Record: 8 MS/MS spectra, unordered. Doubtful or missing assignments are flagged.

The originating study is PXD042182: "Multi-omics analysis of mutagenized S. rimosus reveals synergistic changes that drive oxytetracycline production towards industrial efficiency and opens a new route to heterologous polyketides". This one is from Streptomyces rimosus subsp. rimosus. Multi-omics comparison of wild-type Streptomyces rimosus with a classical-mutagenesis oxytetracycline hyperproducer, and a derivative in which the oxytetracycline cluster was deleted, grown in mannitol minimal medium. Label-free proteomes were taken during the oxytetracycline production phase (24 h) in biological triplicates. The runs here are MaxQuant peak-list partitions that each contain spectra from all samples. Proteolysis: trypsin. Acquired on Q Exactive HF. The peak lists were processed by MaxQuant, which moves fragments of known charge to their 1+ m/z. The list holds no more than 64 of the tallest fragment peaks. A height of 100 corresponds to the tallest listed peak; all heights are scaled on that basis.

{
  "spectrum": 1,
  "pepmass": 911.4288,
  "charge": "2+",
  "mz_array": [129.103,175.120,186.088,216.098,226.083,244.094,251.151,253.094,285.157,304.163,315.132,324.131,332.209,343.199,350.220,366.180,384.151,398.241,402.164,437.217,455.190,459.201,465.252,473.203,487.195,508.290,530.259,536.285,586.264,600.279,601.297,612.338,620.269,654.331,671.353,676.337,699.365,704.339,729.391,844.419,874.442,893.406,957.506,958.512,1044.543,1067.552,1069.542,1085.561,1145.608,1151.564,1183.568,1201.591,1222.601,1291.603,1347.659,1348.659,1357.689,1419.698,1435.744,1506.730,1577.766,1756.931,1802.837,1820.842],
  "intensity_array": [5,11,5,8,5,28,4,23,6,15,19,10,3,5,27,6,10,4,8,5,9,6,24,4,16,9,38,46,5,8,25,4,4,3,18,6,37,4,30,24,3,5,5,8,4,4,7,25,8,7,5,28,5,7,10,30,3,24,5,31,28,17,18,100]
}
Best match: no peptide assigned
Precursor neutral mass: 1820.843 Da

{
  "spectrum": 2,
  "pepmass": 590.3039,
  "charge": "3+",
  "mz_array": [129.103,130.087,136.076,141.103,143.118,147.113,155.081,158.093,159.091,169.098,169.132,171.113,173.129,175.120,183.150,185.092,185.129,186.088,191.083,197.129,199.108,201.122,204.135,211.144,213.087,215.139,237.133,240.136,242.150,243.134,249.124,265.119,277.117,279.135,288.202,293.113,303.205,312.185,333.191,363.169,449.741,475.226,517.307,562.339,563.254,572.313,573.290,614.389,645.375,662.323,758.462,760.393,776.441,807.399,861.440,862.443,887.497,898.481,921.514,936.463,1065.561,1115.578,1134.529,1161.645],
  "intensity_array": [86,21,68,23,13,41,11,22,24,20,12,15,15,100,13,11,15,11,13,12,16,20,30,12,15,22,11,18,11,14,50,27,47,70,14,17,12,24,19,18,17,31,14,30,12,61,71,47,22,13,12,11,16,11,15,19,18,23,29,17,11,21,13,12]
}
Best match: FEIYSHAPNDHVVIK, 0.50
Precursor neutral mass: 1767.890 Da
What each peak is:
y1: 147.11
y8: 921.51
b2: 277.12
y1-H2O: 129.10
y1-NH3: 130.09
a2: 249.12
imm. Y: 136.08

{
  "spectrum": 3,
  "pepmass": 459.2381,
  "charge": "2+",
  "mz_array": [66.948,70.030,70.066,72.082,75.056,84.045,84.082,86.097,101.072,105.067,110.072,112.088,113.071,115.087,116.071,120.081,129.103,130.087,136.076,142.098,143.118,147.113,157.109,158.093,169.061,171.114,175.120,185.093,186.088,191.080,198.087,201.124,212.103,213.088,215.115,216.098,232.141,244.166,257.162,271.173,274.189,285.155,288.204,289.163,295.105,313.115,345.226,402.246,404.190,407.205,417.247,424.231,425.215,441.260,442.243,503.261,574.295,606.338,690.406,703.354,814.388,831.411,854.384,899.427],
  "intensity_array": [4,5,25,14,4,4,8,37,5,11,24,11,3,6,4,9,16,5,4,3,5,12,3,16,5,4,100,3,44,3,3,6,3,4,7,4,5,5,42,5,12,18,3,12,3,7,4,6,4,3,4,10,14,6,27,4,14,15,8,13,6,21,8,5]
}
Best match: ETIAVDNR, 0.75
Precursor neutral mass: 916.462 Da
What each peak is:
y1: 175.12
y2: 289.16
y3: 404.19
y4: 503.26
y5: 574.30
y1-H2O: 157.11
y1-NH3: 158.09
b2-H2O: 213.09
imm. V: 72.08
imm. E-H2O: 84.05
imm. L/I: 86.10
imm. R-NH3: 112.09

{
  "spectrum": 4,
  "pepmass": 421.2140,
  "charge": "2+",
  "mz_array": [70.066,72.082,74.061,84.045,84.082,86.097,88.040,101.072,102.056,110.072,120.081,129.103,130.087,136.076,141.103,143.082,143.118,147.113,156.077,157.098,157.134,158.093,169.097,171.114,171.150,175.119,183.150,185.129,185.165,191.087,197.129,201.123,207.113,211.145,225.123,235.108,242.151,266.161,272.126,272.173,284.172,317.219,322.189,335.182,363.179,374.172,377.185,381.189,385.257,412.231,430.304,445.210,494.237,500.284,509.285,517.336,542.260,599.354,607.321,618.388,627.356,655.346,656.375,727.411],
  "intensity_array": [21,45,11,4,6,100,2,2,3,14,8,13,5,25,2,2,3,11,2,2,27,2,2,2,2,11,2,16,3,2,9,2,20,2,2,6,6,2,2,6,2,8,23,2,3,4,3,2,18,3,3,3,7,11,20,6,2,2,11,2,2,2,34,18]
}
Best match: AYLGDFR, 0.30
Precursor neutral mass: 840.413 Da
What each peak is:
y1: 175.12
y2: 322.19
y4: 494.24
y5: 607.32
b2: 235.11
y1-NH3: 158.09
y6-NH3^2+: 377.19
a2: 207.11
imm. L/I: 86.10
imm. D: 88.04
imm. F: 120.08
imm. Y: 136.08

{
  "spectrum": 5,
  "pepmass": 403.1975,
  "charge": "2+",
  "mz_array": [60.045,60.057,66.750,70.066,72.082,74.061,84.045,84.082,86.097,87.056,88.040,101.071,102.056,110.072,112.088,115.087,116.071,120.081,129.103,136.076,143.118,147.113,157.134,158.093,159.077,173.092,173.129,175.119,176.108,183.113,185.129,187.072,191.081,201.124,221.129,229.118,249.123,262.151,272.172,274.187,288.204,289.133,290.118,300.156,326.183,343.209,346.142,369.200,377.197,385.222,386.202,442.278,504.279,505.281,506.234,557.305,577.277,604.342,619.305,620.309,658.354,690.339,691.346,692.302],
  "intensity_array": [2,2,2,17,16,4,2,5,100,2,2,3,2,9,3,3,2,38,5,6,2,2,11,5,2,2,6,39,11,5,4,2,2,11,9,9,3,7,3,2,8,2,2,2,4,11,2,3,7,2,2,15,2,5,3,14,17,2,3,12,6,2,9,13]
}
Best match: LDAEAMR, 0.70
Precursor neutral mass: 804.380 Da
What each peak is:
y1: 175.12
y3: 377.20
y5: 577.28
y6: 692.30
b2: 229.12
b3: 300.16
y1-NH3: 158.09
y2-NH3: 289.13
a2: 201.12
int. DA-CO: 159.08
int. DA: 187.07
imm. E-H2O: 84.05
imm. L/I: 86.10
imm. D: 88.04
imm. E: 102.06
imm. R-NH3: 112.09

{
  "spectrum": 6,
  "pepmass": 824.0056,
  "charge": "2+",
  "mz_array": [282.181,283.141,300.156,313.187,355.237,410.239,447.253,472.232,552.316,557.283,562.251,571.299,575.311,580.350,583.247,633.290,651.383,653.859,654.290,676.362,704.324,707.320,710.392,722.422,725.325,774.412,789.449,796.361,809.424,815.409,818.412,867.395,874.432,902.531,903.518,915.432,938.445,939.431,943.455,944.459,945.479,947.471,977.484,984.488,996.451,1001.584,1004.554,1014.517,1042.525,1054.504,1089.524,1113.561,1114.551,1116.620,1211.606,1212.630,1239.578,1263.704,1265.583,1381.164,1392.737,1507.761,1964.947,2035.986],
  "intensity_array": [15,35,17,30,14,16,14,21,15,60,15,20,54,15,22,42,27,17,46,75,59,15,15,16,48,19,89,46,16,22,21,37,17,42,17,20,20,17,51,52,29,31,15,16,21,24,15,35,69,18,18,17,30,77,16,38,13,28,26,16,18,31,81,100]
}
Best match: unknown
Precursor neutral mass: 1645.997 Da

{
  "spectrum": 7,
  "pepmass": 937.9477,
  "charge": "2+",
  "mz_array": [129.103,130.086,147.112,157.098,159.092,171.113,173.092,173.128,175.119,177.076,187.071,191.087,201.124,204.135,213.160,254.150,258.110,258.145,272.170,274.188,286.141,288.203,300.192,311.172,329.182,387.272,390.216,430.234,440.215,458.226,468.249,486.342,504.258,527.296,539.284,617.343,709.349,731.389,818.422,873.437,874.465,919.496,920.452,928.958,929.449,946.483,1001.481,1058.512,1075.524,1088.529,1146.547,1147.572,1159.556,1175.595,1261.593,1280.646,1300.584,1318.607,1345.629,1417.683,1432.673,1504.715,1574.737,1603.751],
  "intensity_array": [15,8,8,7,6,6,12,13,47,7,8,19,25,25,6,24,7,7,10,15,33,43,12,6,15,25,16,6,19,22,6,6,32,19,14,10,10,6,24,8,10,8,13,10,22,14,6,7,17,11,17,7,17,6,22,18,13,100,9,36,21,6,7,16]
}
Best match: no peptide assigned
Precursor neutral mass: 1873.881 Da

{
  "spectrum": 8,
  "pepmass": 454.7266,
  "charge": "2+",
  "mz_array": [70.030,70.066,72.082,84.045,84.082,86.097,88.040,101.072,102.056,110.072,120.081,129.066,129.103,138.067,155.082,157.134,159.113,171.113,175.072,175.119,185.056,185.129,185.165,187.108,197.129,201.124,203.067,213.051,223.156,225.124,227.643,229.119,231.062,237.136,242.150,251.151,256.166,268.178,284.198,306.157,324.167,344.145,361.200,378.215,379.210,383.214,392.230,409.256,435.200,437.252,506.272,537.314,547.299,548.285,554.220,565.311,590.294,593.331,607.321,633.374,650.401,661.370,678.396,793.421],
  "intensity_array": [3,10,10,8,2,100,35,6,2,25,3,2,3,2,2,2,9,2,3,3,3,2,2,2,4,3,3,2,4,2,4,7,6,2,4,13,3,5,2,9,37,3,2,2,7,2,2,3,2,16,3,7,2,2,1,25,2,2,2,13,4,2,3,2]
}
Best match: unidentified
Precursor neutral mass: 907.439 Da